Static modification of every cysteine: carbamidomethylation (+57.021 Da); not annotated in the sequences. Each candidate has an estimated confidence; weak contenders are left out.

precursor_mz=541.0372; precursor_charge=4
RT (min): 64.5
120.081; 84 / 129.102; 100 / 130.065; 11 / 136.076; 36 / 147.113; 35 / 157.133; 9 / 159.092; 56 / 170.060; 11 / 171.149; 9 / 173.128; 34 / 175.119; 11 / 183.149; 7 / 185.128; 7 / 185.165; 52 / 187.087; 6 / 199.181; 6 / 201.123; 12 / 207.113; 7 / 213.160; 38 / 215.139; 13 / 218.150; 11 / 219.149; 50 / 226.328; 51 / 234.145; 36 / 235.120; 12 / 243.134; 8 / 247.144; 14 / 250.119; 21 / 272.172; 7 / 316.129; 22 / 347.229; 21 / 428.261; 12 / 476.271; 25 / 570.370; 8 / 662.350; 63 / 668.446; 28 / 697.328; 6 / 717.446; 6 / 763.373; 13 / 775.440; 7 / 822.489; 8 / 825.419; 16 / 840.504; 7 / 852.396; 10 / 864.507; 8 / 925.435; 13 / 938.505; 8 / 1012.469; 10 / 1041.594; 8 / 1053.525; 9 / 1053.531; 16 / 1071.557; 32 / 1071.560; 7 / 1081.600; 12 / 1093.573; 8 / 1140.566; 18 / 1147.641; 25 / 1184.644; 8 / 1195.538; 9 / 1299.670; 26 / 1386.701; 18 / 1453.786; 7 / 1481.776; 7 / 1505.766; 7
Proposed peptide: FVKGDARPAEIDSLWEISK (99%)
Mods: none | Formula: C98H153N25O30 | Calculated mass: 2160.1215 Da | Precursor mass error: -0.8 ppm | Intensity explained: 46% | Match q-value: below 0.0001 | Source protein: NADH dehydrogenase [ubiquinone] flavoprotein 1, mitochondrial (Ndufv1, A0A8I6ALF5) | Observed mass: 2160.120 Da
Fragment ions:
120.081; 84 "imm F" / 129.102; 100 "y1-H2O" / 130.065; 11 "none" / 136.076; 36 "none" / 147.113; 35 "y1" / 157.133; 9 "none" / 159.092; 56 "imm W" / 170.060; 11 "none" / 171.149; 9 "none" / 173.128; 34 "none" / 175.119; 11 "none" / 183.149; 7 "none" / 185.128; 7 "none" / 185.165; 52 "none" / 187.087; 6 "none" / 199.181; 6 "none" / 201.123; 12 "none" / 207.113; 7 "none" / 213.160; 38 "none" / 215.139; 13 "none" / 218.150; 11 "none" / 219.149; 50 "a2" / 226.328; 51 "none" / 234.145; 36 "y2" / 235.120; 12 "none" / 243.134; 8 "none" / 247.144; 14 "b2" / 250.119; 21 "none" / 272.172; 7 "none" / 316.129; 22 "none" / 347.229; 21 "y3" / 428.261; 12 "none" / 476.271; 25 "y4" / 570.370; 8 "none" / 662.350; 63 "y5" / 668.446; 28 "none" / 697.328; 6 "none" / 717.446; 6 "none" / 763.373; 13 "none" / 775.440; 7 "y6" / 822.489; 8 "none" / 825.419; 16 "none" / 840.504; 7 "none" / 852.396; 10 "none" / 864.507; 8 "none" / 925.435; 13 "none" / 938.505; 8 "none" / 1012.469; 10 "none" / 1041.594; 8 "none" / 1053.525; 9 "none" / 1053.531; 16 "none" / 1071.557; 32 "b10" / 1071.560; 7 "none" / 1081.600; 12 "none" / 1093.573; 8 "none" / 1140.566; 18 "none" / 1147.641; 25 "none" / 1184.644; 8 "b11" / 1195.538; 9 "none" / 1299.670; 26 "b12" / 1386.701; 18 "b13" / 1453.786; 7 "none" / 1481.776; 7 "b14-H2O" / 1505.766; 7 "none"

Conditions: This sample is of Rattus norvegicus origin. Conditions of this sample: strain: Brown Norway; material: visual cortex; treatment: orchiectomy. Digestion: trypsin. MS used: Orbitrap Exploris 480.